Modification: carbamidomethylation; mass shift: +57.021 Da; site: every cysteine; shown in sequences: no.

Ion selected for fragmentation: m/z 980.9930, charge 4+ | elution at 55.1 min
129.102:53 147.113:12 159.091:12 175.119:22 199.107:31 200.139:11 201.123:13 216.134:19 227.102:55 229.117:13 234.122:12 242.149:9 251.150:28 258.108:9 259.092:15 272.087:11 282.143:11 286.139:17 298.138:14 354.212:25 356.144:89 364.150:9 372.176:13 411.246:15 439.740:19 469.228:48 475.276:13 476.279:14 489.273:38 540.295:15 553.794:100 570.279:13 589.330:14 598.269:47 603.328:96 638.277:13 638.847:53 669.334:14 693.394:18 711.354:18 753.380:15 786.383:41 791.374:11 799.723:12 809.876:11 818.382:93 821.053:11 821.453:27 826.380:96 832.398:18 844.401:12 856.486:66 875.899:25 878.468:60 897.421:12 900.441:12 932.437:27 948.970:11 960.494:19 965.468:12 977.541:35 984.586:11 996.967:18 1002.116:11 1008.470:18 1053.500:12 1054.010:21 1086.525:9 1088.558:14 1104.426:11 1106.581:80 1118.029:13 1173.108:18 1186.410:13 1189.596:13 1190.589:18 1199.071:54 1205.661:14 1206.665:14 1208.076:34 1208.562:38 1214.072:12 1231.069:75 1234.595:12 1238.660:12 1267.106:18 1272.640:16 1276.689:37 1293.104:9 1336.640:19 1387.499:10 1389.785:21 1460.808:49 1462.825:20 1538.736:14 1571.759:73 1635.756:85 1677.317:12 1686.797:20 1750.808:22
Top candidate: KGPAPELQGVEVALAPEELELDPMAM[+15.9949]TQKYEEHVR
Assignment confidence: moderate
Could also be: KGPAPELQGVEVALAPEELELDPM[+15.9949]AMTQKYEEHVR - very weak
Taxon: Homo sapiens
Measured neutral mass: 3919.943 Da
Ion assignments under the best match: 175.119 is y1; 411.246 is y3; 540.295 is y4; 669.334 is y5; 832.398 is y6; 960.494 is y7; 1088.558 is y8; 1189.596 is y9; 1336.640 is y10; 1538.736 is y12; 1635.756 is y13; 818.382 is y13²⁺; 1750.808 is y14; 875.899 is y14²⁺; 932.437 is y15²⁺; 996.967 is y16²⁺; 1053.500 is y17²⁺; 1118.029 is y18²⁺; 1231.069 is y20²⁺; 821.053 is y20³⁺; 948.970 is y34⁴⁺; 354.212 is b4; 693.394 is b7; 821.453 is b8; 878.468 is b9; 439.740 is b9²⁺; 977.541 is b10; 489.273 is b10²⁺; 1106.581 is b11; 553.794 is b11²⁺; 1205.661 is b12; 603.328 is b12²⁺; 1276.689 is b13; 638.847 is b13²⁺; 1389.785 is b14; 1460.808 is b15; 1272.640 is y10-CH4SO; 1571.759 is y13-CH4SO; 786.383 is y13-CH4SO²⁺; 809.876 is y13-NH3²⁺; 1686.797 is y14-CH4SO; 900.441 is y15-CH4SO²⁺; 1199.071 is y20-CH4SO²⁺; 282.143 is b6-NH3²⁺; 199.107 is int PE-CO; 201.123 is int VE-CO; 227.102 is int PE; 229.117 is int VE; 242.149 is int LQ; 259.092 is int EE; 286.139 is int GVE; 298.138 is int APE; 356.144 is int PEE; 372.176 is int EEL; 469.228 is int PEEL; 598.269 is int PEELE; 711.354 is int PEELEL; 1054.010 is y17²⁺ isotope; 1190.589 is y9 isotope; 1206.665 is b12 isotope

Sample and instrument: Material from Homo sapiens was analysed. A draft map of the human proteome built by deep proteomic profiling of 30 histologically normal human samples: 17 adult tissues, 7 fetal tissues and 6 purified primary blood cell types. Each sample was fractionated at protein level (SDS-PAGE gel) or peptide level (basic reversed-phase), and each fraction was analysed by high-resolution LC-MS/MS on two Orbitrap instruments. Recorded for this sample: clinical group: histologically normal; time: fetal; material: heart; extract: basic reversed-phase peptide fractionation; method: basic reversed-phase fractionation, LTQ Orbitrap Elite; fraction: 03. The peptides result from digestion with trypsin. Frag. method: HCD.